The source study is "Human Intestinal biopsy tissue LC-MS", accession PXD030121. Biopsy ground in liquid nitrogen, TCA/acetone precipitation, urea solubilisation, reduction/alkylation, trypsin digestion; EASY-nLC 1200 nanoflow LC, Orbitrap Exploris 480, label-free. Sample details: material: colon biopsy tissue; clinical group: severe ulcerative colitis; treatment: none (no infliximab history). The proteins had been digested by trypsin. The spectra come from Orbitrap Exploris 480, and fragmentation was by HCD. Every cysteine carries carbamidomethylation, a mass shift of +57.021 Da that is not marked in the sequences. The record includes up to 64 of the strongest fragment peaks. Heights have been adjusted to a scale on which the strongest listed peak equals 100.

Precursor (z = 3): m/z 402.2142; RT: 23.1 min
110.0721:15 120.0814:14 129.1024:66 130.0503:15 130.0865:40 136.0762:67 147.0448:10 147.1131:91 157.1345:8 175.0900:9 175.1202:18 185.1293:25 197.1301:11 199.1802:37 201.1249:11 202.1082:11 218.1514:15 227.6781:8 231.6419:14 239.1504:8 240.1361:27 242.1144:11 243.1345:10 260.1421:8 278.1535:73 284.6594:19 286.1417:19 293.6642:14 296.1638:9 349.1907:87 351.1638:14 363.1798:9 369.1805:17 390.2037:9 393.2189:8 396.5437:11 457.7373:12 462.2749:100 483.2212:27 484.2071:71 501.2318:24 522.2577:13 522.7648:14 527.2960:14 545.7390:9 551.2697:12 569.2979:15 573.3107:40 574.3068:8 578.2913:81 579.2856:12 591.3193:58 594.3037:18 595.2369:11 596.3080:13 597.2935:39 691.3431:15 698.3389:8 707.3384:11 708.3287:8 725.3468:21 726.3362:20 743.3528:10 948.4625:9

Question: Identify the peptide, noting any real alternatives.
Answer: QKEDLELAMK [99%]

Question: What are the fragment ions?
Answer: y_1 (147.1131), y_2 (278.1535), y_3 (349.1907), y_4 (462.2749), y_4++ (231.6419), y_5 (591.3193), y_5++ (296.1638), y_8 (948.4625), b_4 (501.2318), b_6 (743.3528), y_1-H2O (129.1024), y_1-NH3 (130.0865), y_2-H2O (260.1421), y_5-H2O (573.3107), b_2-H2O (239.1504), b_2-NH3 (240.1361), b_3-NH3 (369.1805), b_4-H2O (483.2212), b_4-NH3 (484.2071), b_4-H2O++ (242.1144), b_5-H2O (596.3080), b_5-NH3 (597.2935), b_6-H2O (725.3468), b_6-NH3 (726.3362), b_6-H2O++ (363.1798), int(LA-CO) (157.1345), int(LA) (185.1293), int(LE) (243.1345)